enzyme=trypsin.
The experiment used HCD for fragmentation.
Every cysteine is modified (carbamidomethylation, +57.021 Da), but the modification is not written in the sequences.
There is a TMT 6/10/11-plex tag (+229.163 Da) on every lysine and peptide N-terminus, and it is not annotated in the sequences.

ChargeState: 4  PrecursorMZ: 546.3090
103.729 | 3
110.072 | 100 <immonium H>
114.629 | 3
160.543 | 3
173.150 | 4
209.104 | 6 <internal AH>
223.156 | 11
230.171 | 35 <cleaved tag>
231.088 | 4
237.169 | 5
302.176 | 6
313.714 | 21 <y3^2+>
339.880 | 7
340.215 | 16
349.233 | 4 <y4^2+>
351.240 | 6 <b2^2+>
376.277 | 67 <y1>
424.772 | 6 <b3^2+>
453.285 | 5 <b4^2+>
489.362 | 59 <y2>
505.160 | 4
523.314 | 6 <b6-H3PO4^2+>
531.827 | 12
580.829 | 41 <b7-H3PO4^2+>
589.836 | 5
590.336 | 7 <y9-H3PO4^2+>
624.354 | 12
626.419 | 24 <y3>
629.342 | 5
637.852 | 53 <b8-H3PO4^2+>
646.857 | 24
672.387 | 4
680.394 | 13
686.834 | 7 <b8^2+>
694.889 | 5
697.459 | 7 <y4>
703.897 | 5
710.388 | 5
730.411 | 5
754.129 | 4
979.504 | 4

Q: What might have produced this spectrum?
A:
- NKFGS[+79.9663]ADNIAHLK [0.99]

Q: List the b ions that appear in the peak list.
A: b2, b3, b4 and b8.

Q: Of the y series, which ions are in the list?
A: y1, y2, y3 and y4.